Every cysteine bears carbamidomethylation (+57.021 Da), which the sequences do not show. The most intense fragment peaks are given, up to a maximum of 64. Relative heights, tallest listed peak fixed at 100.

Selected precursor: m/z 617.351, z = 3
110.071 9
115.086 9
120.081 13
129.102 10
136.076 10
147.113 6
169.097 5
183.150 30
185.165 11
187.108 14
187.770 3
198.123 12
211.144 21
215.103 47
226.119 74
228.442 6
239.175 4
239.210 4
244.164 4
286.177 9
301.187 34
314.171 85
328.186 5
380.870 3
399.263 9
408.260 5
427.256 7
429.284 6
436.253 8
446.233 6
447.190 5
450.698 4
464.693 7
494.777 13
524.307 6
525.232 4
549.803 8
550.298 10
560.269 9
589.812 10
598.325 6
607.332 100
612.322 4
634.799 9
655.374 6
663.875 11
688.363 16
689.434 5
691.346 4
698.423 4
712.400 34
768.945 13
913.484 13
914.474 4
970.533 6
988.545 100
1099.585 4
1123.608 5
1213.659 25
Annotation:
147.11	y1 +K
301.19	y3 +PG
429.28	y4 +K
689.43	y6 +FL
988.55	y9 +PSD
494.78	y9++
1213.66	y11 +PQ
607.33	y11++
663.88	y12++ +L
712.40	y13++ +P
768.95	y14++ +I
215.10	b2 +VD
314.17	b3 +V
427.26	b4 +I
524.31	b5 +P
129.10	y1-H2O
970.53	y9-H2O
1099.59	y10-NH3
549.80	y10-H2O++
550.30	y10-NH3++
598.33	y11-H2O++
187.11	a2
286.18	a3
399.26	a4
183.15	int. IP-CO
198.12	int. PQ-CO
211.14	int. IP
226.12	int. PQ
328.19	int. DVI
436.25	int. PLPQ
447.19	int. PSDF
525.23	int. PQPSD
560.27	int. PSDFL
688.36	int. PSDFLK
120.08	imm(F)
Sequences that fit:
* VDVIPLPQPSDFLKPGK [0.99]
Monoisotopic mass: 1849.0349 Da
Matched intensity: 84%
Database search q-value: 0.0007
Source protein: Mast cell protease 1 (Mcpt1, P09650)
Precursor neutral mass: 1849.031 Da
Specificity: one end was not made by the enzyme

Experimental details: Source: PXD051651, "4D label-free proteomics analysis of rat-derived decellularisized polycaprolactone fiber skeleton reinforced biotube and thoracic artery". Sample species: Rattus norvegicus. Decellularized scaffolds trypsin-digested; peptides separated on EASY-nLC 1000 nano-UHPLC, NSI ionization, analysed label-free (4D) on Orbitrap Exploris 480. Sample details: material: decellularized polycaprolactone fiber reinforced biotube. The protease here was trypsin. Method used for fragmentation: HCD.